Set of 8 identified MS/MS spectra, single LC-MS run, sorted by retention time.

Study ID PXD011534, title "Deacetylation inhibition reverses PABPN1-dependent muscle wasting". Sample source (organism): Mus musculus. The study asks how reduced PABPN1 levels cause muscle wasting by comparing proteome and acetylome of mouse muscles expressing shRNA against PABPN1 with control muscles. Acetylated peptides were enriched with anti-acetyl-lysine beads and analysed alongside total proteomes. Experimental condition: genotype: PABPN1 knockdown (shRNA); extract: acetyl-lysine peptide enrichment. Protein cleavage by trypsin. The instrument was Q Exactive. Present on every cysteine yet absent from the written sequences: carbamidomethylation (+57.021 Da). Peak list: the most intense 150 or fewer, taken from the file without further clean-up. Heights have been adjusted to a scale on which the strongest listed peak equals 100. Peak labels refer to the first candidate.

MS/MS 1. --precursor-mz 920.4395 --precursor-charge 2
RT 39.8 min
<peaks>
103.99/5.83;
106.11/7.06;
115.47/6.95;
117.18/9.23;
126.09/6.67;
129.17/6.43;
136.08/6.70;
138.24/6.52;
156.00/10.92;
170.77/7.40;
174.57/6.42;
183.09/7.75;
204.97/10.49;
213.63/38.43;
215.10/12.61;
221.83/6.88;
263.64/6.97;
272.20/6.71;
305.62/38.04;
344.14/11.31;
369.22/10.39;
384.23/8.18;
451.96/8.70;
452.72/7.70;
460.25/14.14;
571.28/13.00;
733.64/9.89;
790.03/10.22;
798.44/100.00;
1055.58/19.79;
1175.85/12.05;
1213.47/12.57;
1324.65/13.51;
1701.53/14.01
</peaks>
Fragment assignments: y4 at 460.25, y7 at 798.44, y9 at 1055.58, b2 at 215.10, b3 at 344.14, y5-NH3 at 571.28, immonium K(ac)-NH3 at 126.09, immonium Y at 136.08
Sequence: VDEYDYSK[Acetyl]PIQGQQK
Chance of being right: 90%
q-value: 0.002
Organism: Mus musculus
Measured neutral mass: 1838.864 Da

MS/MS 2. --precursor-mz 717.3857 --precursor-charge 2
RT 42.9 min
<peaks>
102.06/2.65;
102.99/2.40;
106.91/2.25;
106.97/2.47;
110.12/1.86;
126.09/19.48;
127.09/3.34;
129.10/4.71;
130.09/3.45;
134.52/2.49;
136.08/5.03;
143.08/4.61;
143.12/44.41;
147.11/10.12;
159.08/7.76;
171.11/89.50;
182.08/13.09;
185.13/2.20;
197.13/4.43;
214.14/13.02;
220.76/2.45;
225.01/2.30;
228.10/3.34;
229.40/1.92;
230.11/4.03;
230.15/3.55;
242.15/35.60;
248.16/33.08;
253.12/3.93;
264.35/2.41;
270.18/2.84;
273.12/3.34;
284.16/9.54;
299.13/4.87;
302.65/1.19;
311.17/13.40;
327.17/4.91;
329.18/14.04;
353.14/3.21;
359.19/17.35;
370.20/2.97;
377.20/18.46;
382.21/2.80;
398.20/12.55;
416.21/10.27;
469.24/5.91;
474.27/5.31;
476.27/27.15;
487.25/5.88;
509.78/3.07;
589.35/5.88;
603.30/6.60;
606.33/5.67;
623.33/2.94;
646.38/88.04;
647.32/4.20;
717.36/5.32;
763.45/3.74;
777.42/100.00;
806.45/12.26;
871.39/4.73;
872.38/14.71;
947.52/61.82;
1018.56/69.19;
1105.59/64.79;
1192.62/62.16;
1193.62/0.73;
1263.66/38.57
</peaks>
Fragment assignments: y1 at 147.11, y2 at 248.16, y3 at 377.20, y4 at 476.27, y5 at 589.35, y6 at 646.38, y7 at 777.42, y8 at 947.52, y8++ at 474.27, y9 at 1018.56, y9++ at 509.78, y10 at 1105.59, y11 at 1192.62, y12 at 1263.66, b2 at 171.11, b3 at 242.15, b4 at 329.18, b5 at 416.21, b6 at 487.25, y1-H2O at 129.10, y1-NH3 at 130.09, y2-H2O at 230.15, y3-H2O at 359.19, y12-H2O++ at 623.33, b4-H2O at 311.17, b5-H2O at 398.20, b6-H2O at 469.24, a2 at 143.12, int AA at 143.08, int AS at 159.08, int AAS at 230.11, int GLV at 270.18, immonium E at 102.06, immonium K(ac)-NH3 at 126.09, y11 iso1 at 1193.62
Sequence: VAASSAK[Acetyl]MGLVETK
Chance of being right: 99%
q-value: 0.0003
Organism: Mus musculus
Measured neutral mass: 1432.757 Da

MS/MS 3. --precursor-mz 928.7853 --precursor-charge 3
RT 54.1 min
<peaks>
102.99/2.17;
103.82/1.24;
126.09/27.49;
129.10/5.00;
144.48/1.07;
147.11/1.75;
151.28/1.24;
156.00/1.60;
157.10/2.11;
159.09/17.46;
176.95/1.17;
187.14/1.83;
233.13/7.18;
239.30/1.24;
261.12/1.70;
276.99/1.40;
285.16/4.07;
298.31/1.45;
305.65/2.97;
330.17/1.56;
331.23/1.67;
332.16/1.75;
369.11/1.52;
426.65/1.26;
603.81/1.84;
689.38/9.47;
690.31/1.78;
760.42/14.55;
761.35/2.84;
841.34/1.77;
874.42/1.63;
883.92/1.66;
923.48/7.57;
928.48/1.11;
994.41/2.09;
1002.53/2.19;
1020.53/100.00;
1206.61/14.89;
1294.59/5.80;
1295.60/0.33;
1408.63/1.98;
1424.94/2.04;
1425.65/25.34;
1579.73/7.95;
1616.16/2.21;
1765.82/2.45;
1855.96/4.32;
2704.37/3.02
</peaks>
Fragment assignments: y1 at 147.11, y3 at 331.23, y7 at 689.38, y8 at 760.42, y9 at 923.48, y10 at 1020.53, y11 at 1206.61, y11++ at 603.81, b2 at 157.10, b12 at 1294.59, b14 at 1408.63, y10-H2O at 1002.53, a2 at 129.10, int PY-CO at 233.13, int PY at 261.12, int GGK[Acetyl] at 285.16, int EVT at 330.17, int PYA at 332.16, immonium K(ac)-NH3 at 126.09, immonium W at 159.09, b12 iso1 at 1295.60
Sequence: GVEVTVGHEQEEGGK[Acetyl]WPYAGTAEAIK
Chance of being right: 90%
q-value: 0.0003
Measured neutral mass: 2783.334 Da

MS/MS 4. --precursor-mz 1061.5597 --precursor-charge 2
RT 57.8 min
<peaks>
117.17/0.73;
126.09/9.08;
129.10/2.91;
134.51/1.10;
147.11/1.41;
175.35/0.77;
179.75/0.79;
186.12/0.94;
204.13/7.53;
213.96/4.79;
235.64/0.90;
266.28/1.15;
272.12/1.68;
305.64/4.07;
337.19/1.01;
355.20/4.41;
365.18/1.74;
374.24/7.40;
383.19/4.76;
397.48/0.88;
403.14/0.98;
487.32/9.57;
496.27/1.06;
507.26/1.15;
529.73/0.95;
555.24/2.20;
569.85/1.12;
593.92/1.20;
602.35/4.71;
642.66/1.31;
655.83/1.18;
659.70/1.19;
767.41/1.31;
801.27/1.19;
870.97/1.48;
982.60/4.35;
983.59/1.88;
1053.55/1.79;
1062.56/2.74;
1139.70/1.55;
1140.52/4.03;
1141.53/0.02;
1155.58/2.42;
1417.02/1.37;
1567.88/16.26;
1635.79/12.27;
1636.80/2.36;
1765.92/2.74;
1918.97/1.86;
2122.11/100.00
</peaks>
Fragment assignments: y1 at 147.11, y2 at 204.13, y3 at 374.24, y4 at 487.32, y5 at 602.35, y9 at 982.60, y10++ at 569.85, y14 at 1567.88, b4 at 383.19, b6 at 555.24, b11 at 1140.52, b16 at 1635.79, b18 at 1918.97, y1-H2O at 129.10, y2-H2O at 186.12, b4-H2O at 365.18, a4 at 355.20, precursor at 2122.11, int VGD at 272.12, int PGLLD at 496.27, immonium K(ac)-NH3 at 126.09, b11 iso1 at 1141.53, b16 iso1 at 1636.80
Sequence: [Gln->pyro-Glu]-QATVGDVNTDRPGLLDLK[Acetyl]GK
Chance of being right: 90%
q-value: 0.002
Organism: Mus musculus
Measured neutral mass: 2121.105 Da

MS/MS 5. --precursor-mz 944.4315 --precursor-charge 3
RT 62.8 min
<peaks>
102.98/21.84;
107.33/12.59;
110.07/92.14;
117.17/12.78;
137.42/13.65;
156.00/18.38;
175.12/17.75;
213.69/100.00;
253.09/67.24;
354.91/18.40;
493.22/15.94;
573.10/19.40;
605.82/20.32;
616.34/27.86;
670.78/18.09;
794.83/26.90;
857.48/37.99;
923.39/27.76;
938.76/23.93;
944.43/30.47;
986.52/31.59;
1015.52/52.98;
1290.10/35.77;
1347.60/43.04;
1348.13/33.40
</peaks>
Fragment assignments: y1 at 175.12, y5 at 616.34, y7 at 857.48, y8 at 986.52, y20++ at 1290.10, y21++ at 1347.60, b2 at 253.09, b12++ at 794.83, b14++ at 923.39, precursor-NH3+++ at 938.76, precursor+++ at 944.43, immonium H at 110.07
Sequence: HDCDLLREQYEEEQEAK[Acetyl]AELQR
Chance of being right: 90%
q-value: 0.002
Measured neutral mass: 2830.273 Da

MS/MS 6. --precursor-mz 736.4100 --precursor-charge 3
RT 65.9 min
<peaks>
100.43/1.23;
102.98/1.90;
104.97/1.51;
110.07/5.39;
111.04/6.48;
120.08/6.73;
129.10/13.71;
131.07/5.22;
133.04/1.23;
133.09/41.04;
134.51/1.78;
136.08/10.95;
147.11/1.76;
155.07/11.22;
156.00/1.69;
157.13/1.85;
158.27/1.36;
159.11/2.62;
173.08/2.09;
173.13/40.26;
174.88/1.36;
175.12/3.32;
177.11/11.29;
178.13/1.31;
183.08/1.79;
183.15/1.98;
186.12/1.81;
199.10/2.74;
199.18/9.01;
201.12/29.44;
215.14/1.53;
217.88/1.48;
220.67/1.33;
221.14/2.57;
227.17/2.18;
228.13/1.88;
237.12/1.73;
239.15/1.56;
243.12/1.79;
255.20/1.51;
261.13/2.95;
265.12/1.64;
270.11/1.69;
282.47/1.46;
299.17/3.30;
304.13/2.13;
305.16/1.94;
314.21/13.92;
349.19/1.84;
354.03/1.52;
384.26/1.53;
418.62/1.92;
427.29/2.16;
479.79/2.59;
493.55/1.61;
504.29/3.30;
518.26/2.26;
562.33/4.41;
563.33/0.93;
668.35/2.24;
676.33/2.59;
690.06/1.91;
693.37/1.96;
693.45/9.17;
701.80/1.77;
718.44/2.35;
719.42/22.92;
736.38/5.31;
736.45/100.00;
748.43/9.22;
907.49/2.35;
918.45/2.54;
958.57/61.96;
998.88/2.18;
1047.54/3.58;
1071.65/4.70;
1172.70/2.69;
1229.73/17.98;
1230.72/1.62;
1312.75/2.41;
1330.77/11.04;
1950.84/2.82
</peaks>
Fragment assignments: y1 at 147.11, y4 at 562.33, y6 at 748.43, y8 at 958.57, y8++ at 479.79, y9 at 1071.65, y10 at 1172.70, y11 at 1229.73, y12 at 1330.77, b2 at 201.12, b3 at 314.21, b4 at 427.29, y1-H2O at 129.10, a2 at 173.13, int II-CO at 199.18, int TL at 215.14, int II at 227.17, int TY-CO at 237.12, int TY at 265.12, immonium Y at 136.08, y11 iso1 at 1230.72
Sequence: SIILEGTYTGTLPISVTWKK
Chance of being right: 90%
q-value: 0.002
Organism: Mus musculus
Measured neutral mass: 2206.208 Da

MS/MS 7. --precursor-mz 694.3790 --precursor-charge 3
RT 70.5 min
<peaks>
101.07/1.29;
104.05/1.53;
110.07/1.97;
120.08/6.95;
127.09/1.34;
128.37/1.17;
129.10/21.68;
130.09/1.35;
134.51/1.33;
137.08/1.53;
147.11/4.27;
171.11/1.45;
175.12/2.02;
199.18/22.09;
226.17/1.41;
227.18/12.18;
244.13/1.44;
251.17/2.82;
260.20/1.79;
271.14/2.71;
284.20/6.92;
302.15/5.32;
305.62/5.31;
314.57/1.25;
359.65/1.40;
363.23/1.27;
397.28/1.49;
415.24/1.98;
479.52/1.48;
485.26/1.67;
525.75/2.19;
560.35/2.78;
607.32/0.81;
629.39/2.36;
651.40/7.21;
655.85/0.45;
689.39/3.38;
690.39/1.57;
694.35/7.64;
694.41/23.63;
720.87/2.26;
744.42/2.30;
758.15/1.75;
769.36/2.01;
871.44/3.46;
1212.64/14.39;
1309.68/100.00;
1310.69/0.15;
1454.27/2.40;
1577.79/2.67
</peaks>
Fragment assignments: y1 at 147.11, y2 at 260.20, y5 at 629.39, y6 at 744.42, y10 at 1212.64, y11 at 1309.68, y12++ at 720.87, y15++ at 871.44, b2 at 227.18, b4 at 397.28, y1-H2O at 129.10, y1-NH3 at 130.09, a2 at 199.18, int LG at 171.11, int ILG at 284.20, int GLM at 302.15, int LGLM at 415.24, immonium Q at 101.07, immonium M at 104.05, immonium H at 110.07, y11 iso1 at 1310.69
Sequence: LILGLMMPPAHYDAK[Acetyl]QLK
Chance of being right: 99%
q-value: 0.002
Measured neutral mass: 2080.115 Da

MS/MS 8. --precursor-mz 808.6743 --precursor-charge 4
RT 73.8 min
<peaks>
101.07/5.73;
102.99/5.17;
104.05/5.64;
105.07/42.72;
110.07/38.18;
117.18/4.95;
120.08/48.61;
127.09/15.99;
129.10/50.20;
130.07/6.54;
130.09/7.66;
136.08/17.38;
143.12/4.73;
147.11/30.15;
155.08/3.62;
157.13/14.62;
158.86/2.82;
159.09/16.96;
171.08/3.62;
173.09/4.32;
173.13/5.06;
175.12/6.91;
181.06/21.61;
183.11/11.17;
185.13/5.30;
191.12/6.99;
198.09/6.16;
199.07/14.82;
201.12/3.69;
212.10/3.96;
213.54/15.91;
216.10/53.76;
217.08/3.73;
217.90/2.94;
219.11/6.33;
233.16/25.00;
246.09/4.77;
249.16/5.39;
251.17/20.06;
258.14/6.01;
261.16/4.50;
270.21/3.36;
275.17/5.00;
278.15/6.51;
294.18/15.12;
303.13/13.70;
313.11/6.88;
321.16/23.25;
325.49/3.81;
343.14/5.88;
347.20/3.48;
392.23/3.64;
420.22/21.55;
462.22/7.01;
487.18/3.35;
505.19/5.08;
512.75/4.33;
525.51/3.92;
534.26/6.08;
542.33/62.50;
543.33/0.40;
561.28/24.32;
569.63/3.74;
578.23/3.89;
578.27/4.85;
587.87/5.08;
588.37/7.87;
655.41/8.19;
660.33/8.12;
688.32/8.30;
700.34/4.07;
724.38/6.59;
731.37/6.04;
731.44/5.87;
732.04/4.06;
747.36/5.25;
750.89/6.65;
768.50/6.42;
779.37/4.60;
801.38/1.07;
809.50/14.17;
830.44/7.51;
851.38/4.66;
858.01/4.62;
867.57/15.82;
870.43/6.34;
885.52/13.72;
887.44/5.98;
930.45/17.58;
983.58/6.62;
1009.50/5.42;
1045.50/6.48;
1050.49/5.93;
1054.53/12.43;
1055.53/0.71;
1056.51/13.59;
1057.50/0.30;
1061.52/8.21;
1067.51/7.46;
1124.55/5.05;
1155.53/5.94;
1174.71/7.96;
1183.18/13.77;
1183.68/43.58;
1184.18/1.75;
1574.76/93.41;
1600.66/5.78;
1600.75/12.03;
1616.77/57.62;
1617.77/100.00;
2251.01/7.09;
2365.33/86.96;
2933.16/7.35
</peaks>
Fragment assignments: y1 at 147.11, y2 at 275.17, y5 at 542.33, y6 at 655.41, y7 at 768.50, y8 at 867.57, y10++ at 587.87, y16++ at 858.01, y22 at 2365.33, y22++ at 1183.18, b2 at 216.10, b3 at 303.13, y1-H2O at 129.10, y1-NH3 at 130.09, y2-NH3 at 258.14, b2-H2O at 198.09, b2-NH3 at 199.07, b5-NH3 at 487.18, immonium Q at 101.07, immonium M at 104.05, immonium H at 110.07, immonium F at 120.08, immonium K(ac) at 143.12, y5 iso1 at 543.33
Sequence: SQSSNDTFPTAMHIAAAVEVHK[Acetyl]VLLPGLQK
Chance of being right: 90%
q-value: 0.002
Organism: Mus musculus
Measured neutral mass: 3230.668 Da